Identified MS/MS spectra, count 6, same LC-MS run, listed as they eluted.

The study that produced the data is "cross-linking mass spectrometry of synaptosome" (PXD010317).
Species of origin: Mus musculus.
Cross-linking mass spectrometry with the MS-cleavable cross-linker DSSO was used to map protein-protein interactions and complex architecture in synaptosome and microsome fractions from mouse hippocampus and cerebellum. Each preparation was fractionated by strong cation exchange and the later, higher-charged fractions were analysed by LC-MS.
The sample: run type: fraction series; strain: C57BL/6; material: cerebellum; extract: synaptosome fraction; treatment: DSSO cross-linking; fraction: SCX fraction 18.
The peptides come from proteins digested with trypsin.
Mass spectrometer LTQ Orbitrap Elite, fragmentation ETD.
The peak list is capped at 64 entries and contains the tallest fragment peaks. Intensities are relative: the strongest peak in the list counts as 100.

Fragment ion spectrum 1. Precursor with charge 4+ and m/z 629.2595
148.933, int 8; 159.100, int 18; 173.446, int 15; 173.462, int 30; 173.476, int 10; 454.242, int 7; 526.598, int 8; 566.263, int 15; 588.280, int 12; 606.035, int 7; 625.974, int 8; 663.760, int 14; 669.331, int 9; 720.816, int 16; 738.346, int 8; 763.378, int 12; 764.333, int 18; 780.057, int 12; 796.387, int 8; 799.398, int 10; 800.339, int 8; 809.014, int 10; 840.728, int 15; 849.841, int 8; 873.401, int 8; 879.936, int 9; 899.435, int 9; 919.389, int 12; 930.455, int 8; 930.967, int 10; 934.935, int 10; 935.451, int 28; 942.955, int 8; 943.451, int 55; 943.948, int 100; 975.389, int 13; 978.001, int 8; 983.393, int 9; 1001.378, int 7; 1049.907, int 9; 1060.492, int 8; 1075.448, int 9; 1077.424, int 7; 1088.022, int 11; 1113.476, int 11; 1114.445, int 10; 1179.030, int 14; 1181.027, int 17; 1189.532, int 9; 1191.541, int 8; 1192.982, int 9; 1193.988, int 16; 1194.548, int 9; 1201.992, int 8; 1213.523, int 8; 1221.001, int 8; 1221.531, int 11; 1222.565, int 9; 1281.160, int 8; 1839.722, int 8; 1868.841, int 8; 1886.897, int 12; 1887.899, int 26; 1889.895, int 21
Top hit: VSTC[Carbamidomethyl]TDHELENHSM[Oxidation]YC[Carbamidomethyl]VQC[Carbamidomethyl]K - high, 90%
Monoisotopic mass: 2513.0080 Da
Cleavages seen: 7 of 19
Organism: Mus musculus
Fragment assignments:
148.933, int 8 unknown; 159.100, int 18 unknown; 173.446, int 15 unknown; 173.462, int 30 unknown; 173.476, int 10 unknown; 454.242, int 7 unknown; 526.598, int 8 unknown; 566.263, int 15 c5; 588.280, int 12 unknown; 606.035, int 7 unknown; 625.974, int 8 unknown; 663.760, int 14 z10++; 669.331, int 9 unknown; 720.816, int 16 c12++; 738.346, int 8 unknown; 763.378, int 12 unknown; 764.333, int 18 c13++; 780.057, int 12 unknown; 796.387, int 8 unknown; 799.398, int 10 unknown; 800.339, int 8 unknown; 809.014, int 10 unknown; 840.728, int 15 unknown; 849.841, int 8 unknown; 873.401, int 8 unknown; 879.936, int 9 unknown; 899.435, int 9 unknown; 919.389, int 12 c15++; 930.455, int 8 unknown; 930.967, int 10 unknown; 934.935, int 10 unknown; 935.451, int 28 unknown; 942.955, int 8 unknown; 943.451, int 55 unknown; 943.948, int 100 unknown; 975.389, int 13 z15++; 978.001, int 8 unknown; 983.393, int 9 unknown; 1001.378, int 7 unknown; 1049.907, int 9 unknown; 1060.492, int 8 c9; 1075.448, int 9 unknown; 1077.424, int 7 unknown; 1088.022, int 11 unknown; 1113.476, int 11 unknown; 1114.445, int 10 unknown; 1179.030, int 14 unknown; 1181.027, int 17 unknown; 1189.532, int 9 c10; 1191.541, int 8 unknown; 1192.982, int 9 c19++; 1193.988, int 16 unknown; 1194.548, int 9 unknown; 1201.992, int 8 unknown; 1213.523, int 8 unknown; 1221.001, int 8 unknown; 1221.531, int 11 unknown; 1222.565, int 9 unknown; 1281.160, int 8 unknown; 1839.722, int 8 unknown; 1868.841, int 8 unknown; 1886.897, int 12 unknown; 1887.899, int 26 unknown; 1889.895, int 21 unknown

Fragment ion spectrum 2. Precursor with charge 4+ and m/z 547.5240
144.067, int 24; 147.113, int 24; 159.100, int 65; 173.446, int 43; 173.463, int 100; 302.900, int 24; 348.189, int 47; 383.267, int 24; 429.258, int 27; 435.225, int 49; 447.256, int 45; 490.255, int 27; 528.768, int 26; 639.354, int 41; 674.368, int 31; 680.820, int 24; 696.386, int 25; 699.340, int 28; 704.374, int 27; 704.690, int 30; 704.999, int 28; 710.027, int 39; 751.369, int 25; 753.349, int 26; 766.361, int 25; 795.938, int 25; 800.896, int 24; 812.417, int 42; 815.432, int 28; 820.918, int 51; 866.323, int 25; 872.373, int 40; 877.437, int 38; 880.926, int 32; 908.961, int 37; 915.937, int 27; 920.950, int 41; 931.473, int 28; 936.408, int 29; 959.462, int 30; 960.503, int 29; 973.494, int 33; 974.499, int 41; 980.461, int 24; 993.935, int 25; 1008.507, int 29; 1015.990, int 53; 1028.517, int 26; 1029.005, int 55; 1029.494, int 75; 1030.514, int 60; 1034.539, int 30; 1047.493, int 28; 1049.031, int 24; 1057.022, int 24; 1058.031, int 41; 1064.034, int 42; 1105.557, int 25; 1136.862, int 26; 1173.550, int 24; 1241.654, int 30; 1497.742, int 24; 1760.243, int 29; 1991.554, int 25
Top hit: KSDSSQTC[Carbamidomethyl]LLQEHLDAVQK - high, 90%
Monoisotopic mass: 2186.0637 Da
Cleavages seen: 8 of 18
Organism: Mus musculus
Fragment assignments:
144.067, int 24 unknown; 147.113, int 24 y1; 159.100, int 65 unknown; 173.446, int 43 unknown; 173.463, int 100 unknown; 302.900, int 24 unknown; 348.189, int 47 c3; 383.267, int 24 unknown; 429.258, int 27 z4; 435.225, int 49 c4; 447.256, int 45 unknown; 490.255, int 27 unknown; 528.768, int 26 unknown; 639.354, int 41 z11++; 674.368, int 31 unknown; 680.820, int 24 unknown; 696.386, int 25 unknown; 699.340, int 28 unknown; 704.374, int 27 unknown; 704.690, int 30 unknown; 704.999, int 28 unknown; 710.027, int 39 unknown; 751.369, int 25 c7; 753.349, int 26 unknown; 766.361, int 25 c13++; 795.938, int 25 unknown; 800.896, int 24 unknown; 812.417, int 42 unknown; 815.432, int 28 unknown; 820.918, int 51 unknown; 866.323, int 25 unknown; 872.373, int 40 unknown; 877.437, int 38 z15++; 880.926, int 32 unknown; 908.961, int 37 unknown; 915.937, int 27 c16++; 920.950, int 41 z16++; 931.473, int 28 unknown; 936.408, int 29 unknown; 959.462, int 30 unknown; 960.503, int 29 unknown; 973.494, int 33 unknown; 974.499, int 41 unknown; 980.461, int 24 unknown; 993.935, int 25 unknown; 1008.507, int 29 unknown; 1015.990, int 53 unknown; 1028.517, int 26 unknown; 1029.005, int 55 unknown; 1029.494, int 75 c18++; 1030.514, int 60 unknown; 1034.539, int 30 unknown; 1047.493, int 28 unknown; 1049.031, int 24 unknown; 1057.022, int 24 unknown; 1058.031, int 41 unknown; 1064.034, int 42 unknown; 1105.557, int 25 unknown; 1136.862, int 26 unknown; 1173.550, int 24 unknown; 1241.654, int 30 unknown; 1497.742, int 24 unknown; 1760.243, int 29 unknown; 1991.554, int 25 unknown

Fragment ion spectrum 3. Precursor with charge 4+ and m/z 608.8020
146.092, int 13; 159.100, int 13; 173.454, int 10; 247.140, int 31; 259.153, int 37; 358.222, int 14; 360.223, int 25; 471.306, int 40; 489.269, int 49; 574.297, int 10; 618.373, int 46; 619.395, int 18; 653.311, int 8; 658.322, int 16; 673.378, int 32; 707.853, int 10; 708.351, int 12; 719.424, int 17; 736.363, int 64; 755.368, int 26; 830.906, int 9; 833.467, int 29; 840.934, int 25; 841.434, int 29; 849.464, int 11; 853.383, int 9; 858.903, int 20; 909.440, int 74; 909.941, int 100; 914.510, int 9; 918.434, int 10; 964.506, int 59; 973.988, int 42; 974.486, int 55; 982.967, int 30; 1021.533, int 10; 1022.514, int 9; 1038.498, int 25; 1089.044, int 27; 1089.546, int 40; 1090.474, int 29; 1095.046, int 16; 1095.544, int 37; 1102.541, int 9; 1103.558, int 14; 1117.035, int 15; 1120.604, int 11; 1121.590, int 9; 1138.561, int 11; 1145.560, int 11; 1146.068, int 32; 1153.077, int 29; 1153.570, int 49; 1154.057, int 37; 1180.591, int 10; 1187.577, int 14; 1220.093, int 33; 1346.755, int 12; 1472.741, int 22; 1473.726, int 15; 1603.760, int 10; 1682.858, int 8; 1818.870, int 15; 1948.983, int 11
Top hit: LAEQLRAEAELC[Carbamidomethyl]SEAEETRAR - high, 90%
Monoisotopic mass: 2431.1762 Da
Cleavages seen: 4 of 20
Organism: Mus musculus
Fragment assignments:
146.092, int 13 unknown; 159.100, int 13 z1; 173.454, int 10 unknown; 247.140, int 31 unknown; 259.153, int 37 unknown; 358.222, int 14 unknown; 360.223, int 25 unknown; 471.306, int 40 unknown; 489.269, int 49 unknown; 574.297, int 10 unknown; 618.373, int 46 unknown; 619.395, int 18 unknown; 653.311, int 8 unknown; 658.322, int 16 unknown; 673.378, int 32 unknown; 707.853, int 10 unknown; 708.351, int 12 unknown; 719.424, int 17 unknown; 736.363, int 64 unknown; 755.368, int 26 unknown; 830.906, int 9 unknown; 833.467, int 29 unknown; 840.934, int 25 unknown; 841.434, int 29 unknown; 849.464, int 11 unknown; 853.383, int 9 z15++; 858.903, int 20 unknown; 909.440, int 74 c16++; 909.941, int 100 c16++ 13C; 914.510, int 9 unknown; 918.434, int 10 unknown; 964.506, int 59 unknown; 973.988, int 42 unknown; 974.486, int 55 unknown; 982.967, int 30 unknown; 1021.533, int 10 unknown; 1022.514, int 9 unknown; 1038.498, int 25 unknown; 1089.044, int 27 unknown; 1089.546, int 40 unknown; 1090.474, int 29 unknown; 1095.046, int 16 unknown; 1095.544, int 37 unknown; 1102.541, int 9 c19++; 1103.558, int 14 unknown; 1117.035, int 15 unknown; 1120.604, int 11 unknown; 1121.590, int 9 unknown; 1138.561, int 11 unknown; 1145.560, int 11 unknown; 1146.068, int 32 unknown; 1153.077, int 29 unknown; 1153.570, int 49 unknown; 1154.057, int 37 unknown; 1180.591, int 10 unknown; 1187.577, int 14 unknown; 1220.093, int 33 unknown; 1346.755, int 12 unknown; 1472.741, int 22 unknown; 1473.726, int 15 unknown; 1603.760, int 10 unknown; 1682.858, int 8 unknown; 1818.870, int 15 unknown; 1948.983, int 11 unknown

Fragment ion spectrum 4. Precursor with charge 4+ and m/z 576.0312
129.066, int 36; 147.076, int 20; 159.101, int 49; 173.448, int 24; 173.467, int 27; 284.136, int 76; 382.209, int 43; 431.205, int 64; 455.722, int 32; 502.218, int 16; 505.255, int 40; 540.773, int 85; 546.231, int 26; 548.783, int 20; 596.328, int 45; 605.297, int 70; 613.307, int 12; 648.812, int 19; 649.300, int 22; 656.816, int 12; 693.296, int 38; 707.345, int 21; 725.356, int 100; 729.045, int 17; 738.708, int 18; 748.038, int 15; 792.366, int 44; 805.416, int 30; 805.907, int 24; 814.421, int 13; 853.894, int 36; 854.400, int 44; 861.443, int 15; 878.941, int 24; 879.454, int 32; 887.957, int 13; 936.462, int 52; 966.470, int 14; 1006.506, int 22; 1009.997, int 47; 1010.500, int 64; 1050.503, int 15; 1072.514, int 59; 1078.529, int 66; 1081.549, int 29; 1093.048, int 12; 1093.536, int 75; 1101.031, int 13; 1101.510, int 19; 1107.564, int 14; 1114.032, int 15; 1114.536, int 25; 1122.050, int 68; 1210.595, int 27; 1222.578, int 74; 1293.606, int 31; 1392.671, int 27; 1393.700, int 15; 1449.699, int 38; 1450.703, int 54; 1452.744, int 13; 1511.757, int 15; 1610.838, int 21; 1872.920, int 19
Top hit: EHFDFVLTSEAVGC[Carbamidomethyl]PKPDPR - very high, 99%
Monoisotopic mass: 2300.0896 Da
Cleavages seen: 15 of 19
Organism: Mus musculus
Fragment assignments:
129.066, int 36 unknown; 147.076, int 20 c1; 159.101, int 49 z1; 173.448, int 24 unknown; 173.467, int 27 unknown; 284.136, int 76 c2; 382.209, int 43 unknown; 431.205, int 64 c3; 455.722, int 32 z8++; 502.218, int 16 unknown; 505.255, int 40 z9++; 540.773, int 85 z10++; 546.231, int 26 c4; 548.783, int 20 unknown; 596.328, int 45 z5; 605.297, int 70 z11++; 613.307, int 12 unknown; 648.812, int 19 z12++; 649.300, int 22 unknown; 656.816, int 12 unknown; 693.296, int 38 c5; 707.345, int 21 unknown; 725.356, int 100 c13++; 729.045, int 17 unknown; 738.708, int 18 unknown; 748.038, int 15 unknown; 792.366, int 44 c6; 805.416, int 30 z15++; 805.907, int 24 unknown; 814.421, int 13 unknown; 853.894, int 36 c15++; 854.400, int 44 c15++ 13C; 861.443, int 15 unknown; 878.941, int 24 z16++; 879.454, int 32 unknown; 887.957, int 13 unknown; 936.462, int 52 z17++; 966.470, int 14 c17++; 1006.506, int 22 c8; 1009.997, int 47 z18++; 1010.500, int 64 z18++ 13C; 1050.503, int 15 unknown; 1072.514, int 59 c19++; 1078.529, int 66 z19++; 1081.549, int 29 z10+H; 1093.048, int 12 unknown; 1093.536, int 75 c9; 1101.031, int 13 unknown; 1101.510, int 19 unknown; 1107.564, int 14 unknown; 1114.032, int 15 unknown; 1114.536, int 25 unknown; 1122.050, int 68 unknown; 1210.595, int 27 z11+H; 1222.578, int 74 c10; 1293.606, int 31 c11; 1392.671, int 27 c12; 1393.700, int 15 unknown; 1449.699, int 38 c13; 1450.703, int 54 c13 13C; 1452.744, int 13 unknown; 1511.757, int 15 z14+H; 1610.838, int 21 unknown; 1872.920, int 19 z17+H

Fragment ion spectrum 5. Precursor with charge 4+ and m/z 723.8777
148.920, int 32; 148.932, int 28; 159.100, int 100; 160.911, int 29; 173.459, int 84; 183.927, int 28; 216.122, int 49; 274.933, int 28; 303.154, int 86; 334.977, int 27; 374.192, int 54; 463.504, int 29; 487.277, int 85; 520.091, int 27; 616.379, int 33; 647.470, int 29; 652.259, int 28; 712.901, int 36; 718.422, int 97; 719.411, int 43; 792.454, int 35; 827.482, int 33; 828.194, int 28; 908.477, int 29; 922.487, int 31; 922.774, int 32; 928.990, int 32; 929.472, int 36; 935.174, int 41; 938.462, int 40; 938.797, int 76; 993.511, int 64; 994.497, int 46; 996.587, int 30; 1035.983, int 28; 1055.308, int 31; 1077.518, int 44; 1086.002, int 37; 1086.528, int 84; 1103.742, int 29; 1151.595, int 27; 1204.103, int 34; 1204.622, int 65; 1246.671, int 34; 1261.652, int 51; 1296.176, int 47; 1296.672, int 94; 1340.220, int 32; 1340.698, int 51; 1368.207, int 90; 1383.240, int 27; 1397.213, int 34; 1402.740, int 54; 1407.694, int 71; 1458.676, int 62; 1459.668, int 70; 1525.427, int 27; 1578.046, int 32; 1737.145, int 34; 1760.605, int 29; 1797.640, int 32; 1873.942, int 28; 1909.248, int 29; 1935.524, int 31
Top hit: IWSVIYEENC[Carbamidomethyl]FKPQTIQRPLASGR - high, 90%
Monoisotopic mass: 2891.4752 Da
Cleavages seen: 9 of 23
Organism: Mus musculus
Fragment assignments:
148.920, int 32 unknown; 148.932, int 28 unknown; 159.100, int 100 z1; 160.911, int 29 unknown; 173.459, int 84 unknown; 183.927, int 28 unknown; 216.122, int 49 z2; 274.933, int 28 unknown; 303.154, int 86 z3; 334.977, int 27 unknown; 374.192, int 54 z4; 463.504, int 29 unknown; 487.277, int 85 z5; 520.091, int 27 unknown; 616.379, int 33 c5; 647.470, int 29 unknown; 652.259, int 28 unknown; 712.901, int 36 unknown; 718.422, int 97 z13++; 719.411, int 43 unknown; 792.454, int 35 unknown; 827.482, int 33 unknown; 828.194, int 28 unknown; 908.477, int 29 c7; 922.487, int 31 unknown; 922.774, int 32 unknown; 928.990, int 32 z16++; 929.472, int 36 unknown; 935.174, int 41 unknown; 938.462, int 40 unknown; 938.797, int 76 unknown; 993.511, int 64 z17++; 994.497, int 46 unknown; 996.587, int 30 unknown; 1035.983, int 28 unknown; 1055.308, int 31 unknown; 1077.518, int 44 unknown; 1086.002, int 37 unknown; 1086.528, int 84 unknown; 1103.742, int 29 unknown; 1151.595, int 27 unknown; 1204.103, int 34 c19++; 1204.622, int 65 unknown; 1246.671, int 34 unknown; 1261.652, int 51 unknown; 1296.176, int 47 c21++; 1296.672, int 94 c21++ 13C; 1340.220, int 32 unknown; 1340.698, int 51 unknown; 1368.207, int 90 c23++; 1383.240, int 27 unknown; 1397.213, int 34 unknown; 1402.740, int 54 unknown; 1407.694, int 71 unknown; 1458.676, int 62 c11; 1459.668, int 70 c11 13C; 1525.427, int 27 unknown; 1578.046, int 32 unknown; 1737.145, int 34 unknown; 1760.605, int 29 unknown; 1797.640, int 32 unknown; 1873.942, int 28 unknown; 1909.248, int 29 unknown; 1935.524, int 31 unknown

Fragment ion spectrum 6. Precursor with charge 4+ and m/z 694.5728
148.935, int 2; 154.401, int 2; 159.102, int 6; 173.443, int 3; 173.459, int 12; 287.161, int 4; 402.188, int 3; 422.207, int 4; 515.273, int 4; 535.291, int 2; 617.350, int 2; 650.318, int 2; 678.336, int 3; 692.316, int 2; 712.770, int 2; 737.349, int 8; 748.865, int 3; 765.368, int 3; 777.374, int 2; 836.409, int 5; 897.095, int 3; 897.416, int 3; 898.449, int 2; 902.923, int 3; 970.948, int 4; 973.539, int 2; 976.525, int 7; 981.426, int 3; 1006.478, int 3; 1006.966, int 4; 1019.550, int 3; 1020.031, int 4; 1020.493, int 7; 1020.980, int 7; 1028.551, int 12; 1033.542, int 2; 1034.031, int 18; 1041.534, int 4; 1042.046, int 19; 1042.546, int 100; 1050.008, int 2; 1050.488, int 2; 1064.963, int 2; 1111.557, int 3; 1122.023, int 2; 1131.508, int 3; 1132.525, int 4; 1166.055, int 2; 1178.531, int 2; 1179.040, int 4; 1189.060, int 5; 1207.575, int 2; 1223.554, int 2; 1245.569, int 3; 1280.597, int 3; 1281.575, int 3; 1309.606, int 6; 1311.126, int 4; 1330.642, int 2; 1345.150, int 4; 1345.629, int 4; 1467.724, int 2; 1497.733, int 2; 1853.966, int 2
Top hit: AFEGLDSDEELGLLC[Carbamidomethyl]HHASYLDQR - very high, 99%
Monoisotopic mass: 2774.2606 Da
Cleavages seen: 15 of 23
Organism: Mus musculus
Fragment assignments:
148.935, int 2 unknown; 154.401, int 2 unknown; 159.102, int 6 z1; 173.443, int 3 unknown; 173.459, int 12 unknown; 287.161, int 4 z2; 402.188, int 3 z3; 422.207, int 4 c4; 515.273, int 4 z4; 535.291, int 2 c5; 617.350, int 2 unknown; 650.318, int 2 c6; 678.336, int 3 z5; 692.316, int 2 z11++; 712.770, int 2 unknown; 737.349, int 8 c7; 748.865, int 3 z12++; 765.368, int 3 z6; 777.374, int 2 z13++; 836.409, int 5 z7; 897.095, int 3 unknown; 897.416, int 3 unknown; 898.449, int 2 z15++; 902.923, int 3 unknown; 970.948, int 4 c17++; 973.539, int 2 unknown; 976.525, int 7 unknown; 981.426, int 3 c9; 1006.478, int 3 c18++; 1006.966, int 4 unknown; 1019.550, int 3 unknown; 1020.031, int 4 unknown; 1020.493, int 7 z17++; 1020.980, int 7 unknown; 1028.551, int 12 unknown; 1033.542, int 2 unknown; 1034.031, int 18 unknown; 1041.534, int 4 unknown; 1042.046, int 19 unknown; 1042.546, int 100 unknown; 1050.008, int 2 unknown; 1050.488, int 2 unknown; 1064.963, int 2 unknown; 1111.557, int 3 unknown; 1122.023, int 2 unknown; 1131.508, int 3 c20++; 1132.525, int 4 unknown; 1166.055, int 2 unknown; 1178.531, int 2 unknown; 1179.040, int 4 unknown; 1189.060, int 5 unknown; 1207.575, int 2 unknown; 1223.554, int 2 c11; 1245.569, int 3 c22++; 1280.597, int 3 unknown; 1281.575, int 3 unknown; 1309.606, int 6 c23++; 1311.126, int 4 unknown; 1330.642, int 2 unknown; 1345.150, int 4 unknown; 1345.629, int 4 unknown; 1467.724, int 2 unknown; 1497.733, int 2 z12+H; 1853.966, int 2 unknown